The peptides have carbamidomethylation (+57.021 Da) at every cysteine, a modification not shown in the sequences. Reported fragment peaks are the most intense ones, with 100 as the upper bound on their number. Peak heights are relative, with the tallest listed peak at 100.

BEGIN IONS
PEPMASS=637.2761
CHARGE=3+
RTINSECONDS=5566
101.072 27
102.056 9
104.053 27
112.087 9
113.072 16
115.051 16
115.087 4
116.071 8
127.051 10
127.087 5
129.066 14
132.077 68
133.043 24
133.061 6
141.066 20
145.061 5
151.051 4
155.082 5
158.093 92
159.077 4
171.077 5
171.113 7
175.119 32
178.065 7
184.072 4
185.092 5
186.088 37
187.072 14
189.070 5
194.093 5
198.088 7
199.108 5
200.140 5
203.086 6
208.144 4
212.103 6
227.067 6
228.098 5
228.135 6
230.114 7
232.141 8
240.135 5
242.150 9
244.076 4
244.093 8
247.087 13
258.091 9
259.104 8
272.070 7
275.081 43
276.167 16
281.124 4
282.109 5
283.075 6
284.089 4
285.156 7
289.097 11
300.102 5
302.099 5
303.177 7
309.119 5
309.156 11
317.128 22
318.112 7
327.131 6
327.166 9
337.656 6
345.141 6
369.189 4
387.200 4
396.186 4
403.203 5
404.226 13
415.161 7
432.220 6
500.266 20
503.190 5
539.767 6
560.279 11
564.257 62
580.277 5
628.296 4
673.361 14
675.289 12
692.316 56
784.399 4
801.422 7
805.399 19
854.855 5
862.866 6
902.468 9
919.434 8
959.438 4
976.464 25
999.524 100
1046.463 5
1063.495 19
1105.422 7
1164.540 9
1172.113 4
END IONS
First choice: NAMGEDQTSGNLQCQTR - secure, 99%
Modifications: only the fixed ones
Molecular formula: C72H120N26O31S2
Monoisotopic mass: 1908.8054 Da
Mass error: +0.5 ppm
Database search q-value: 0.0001
Source protein: Prion-like-, putative (Bma-ketn-1, A0A4E9FQM8)
Identified fragments:
| m/z | ion |
|---|---|
| 175.119 | y1 |
| 276.167 | y2 |
| 404.226 | y3 |
| 564.257 | y4 |
| 692.316 | y5 |
| 805.399 | y6 |
| 403.203 | y6^2 |
| 919.434 | y7 |
| 976.464 | y8 |
| 1063.495 | y9 |
| 1164.540 | y10 |
| 862.866 | y15^2 |
| 186.088 | b2 |
| 317.128 | b3 |
| 503.190 | b5 |
| 1105.422 | b11 |
| 387.200 | y3-17 |
| 675.289 | y5-17 |
| 337.656 | y5-18^2 |
| 959.438 | y8-17 |
| 1046.463 | y9-17 |
| 300.102 | b3-17 |
| 158.093 | a2 |
| 259.104 | internal-SGN |
| 284.089 | internal-GED-18 |
| 285.156 | internal-GNL |
| 302.099 | internal-GED |
| 318.112 | internal-MGE |
| 327.131 | internal-DQT-18 |
| 345.141 | internal-DQT |
| 101.072 | Q immonium |
| 102.056 | E immonium |
| 104.053 | M immonium |
| 112.087 | R-17 immonium |
| 133.043 | C(cam) immonium |
Probably mixed in: NCPTQIQEAGR, charge 2, m/z 637.30; its peaks: y2 232.141, b2 275.081, y3 303.177, y4 432.220, y5 560.279, y6 673.361, y7 801.422, y8 902.468, y9 999.524

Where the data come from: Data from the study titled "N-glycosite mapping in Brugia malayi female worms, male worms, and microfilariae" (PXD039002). Biological source: Brugia malayi. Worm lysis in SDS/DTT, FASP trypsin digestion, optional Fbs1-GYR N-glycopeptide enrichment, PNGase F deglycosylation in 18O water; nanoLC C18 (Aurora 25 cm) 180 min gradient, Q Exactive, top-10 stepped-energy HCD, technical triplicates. Sample conditions: material: whole worms; time: adult male; treatment: PNGase F deglycosylation in 18O water; extract: total tryptic peptides (no enrichment). Enzyme: trypsin. The instrument was Q Exactive.